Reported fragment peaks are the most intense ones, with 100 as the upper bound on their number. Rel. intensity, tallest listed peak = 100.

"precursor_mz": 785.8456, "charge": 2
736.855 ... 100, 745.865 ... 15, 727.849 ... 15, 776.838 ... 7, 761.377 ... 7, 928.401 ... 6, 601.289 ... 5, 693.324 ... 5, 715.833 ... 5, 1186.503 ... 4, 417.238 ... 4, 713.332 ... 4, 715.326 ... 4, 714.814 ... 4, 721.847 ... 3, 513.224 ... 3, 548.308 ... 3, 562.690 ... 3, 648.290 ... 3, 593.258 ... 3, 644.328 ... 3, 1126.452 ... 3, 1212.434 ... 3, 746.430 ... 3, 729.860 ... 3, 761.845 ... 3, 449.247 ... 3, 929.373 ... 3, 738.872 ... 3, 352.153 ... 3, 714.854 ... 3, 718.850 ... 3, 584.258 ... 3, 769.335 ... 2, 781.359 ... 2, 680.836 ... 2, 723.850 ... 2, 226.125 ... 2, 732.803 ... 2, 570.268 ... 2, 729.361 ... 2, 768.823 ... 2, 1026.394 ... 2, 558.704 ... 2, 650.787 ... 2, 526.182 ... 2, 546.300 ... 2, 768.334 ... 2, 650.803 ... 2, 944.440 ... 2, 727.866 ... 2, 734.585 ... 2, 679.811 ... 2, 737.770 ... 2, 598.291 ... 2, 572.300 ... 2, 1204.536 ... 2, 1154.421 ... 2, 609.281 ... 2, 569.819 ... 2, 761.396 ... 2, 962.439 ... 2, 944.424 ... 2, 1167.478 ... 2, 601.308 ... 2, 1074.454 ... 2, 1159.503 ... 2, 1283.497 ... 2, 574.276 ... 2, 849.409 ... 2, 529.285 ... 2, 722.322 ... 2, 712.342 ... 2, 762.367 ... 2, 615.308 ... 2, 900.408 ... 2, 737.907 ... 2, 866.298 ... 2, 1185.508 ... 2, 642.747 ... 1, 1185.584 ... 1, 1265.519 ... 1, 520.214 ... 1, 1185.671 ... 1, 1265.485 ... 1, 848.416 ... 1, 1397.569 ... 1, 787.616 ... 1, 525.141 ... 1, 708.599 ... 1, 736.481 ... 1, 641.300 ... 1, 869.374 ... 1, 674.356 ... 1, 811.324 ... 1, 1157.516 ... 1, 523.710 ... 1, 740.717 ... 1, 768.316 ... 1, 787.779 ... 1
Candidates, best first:
  AAETRNS[+79.9663]SEQELR: 0.65
  AAET[+79.9663]RNSSEQELR: 0.30
  AAETRNSS[+79.9663]EQELR: 0.05
The doubt is over which residue is modified.
Measured neutral mass: 1569.677 Da
Matched peaks under the best match:
y3	417.238
b5	529.285
b11-98^2+	593.258
y10-98^2+	601.308
y5	674.356
b7-98	712.342
y11^2+	714.814
prec-98^2+	736.855
y6	761.377
prec-18^2+	776.838
b9-98	928.401
y8-98	944.440
b9	1026.394
b11-98	1185.508
b11-18	1265.485
b11	1283.497

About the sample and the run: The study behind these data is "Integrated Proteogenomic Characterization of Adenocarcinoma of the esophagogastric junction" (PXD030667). Sample: Homo sapiens. Cleavage enzyme: trypsin. Acquisition instrument: autoflex.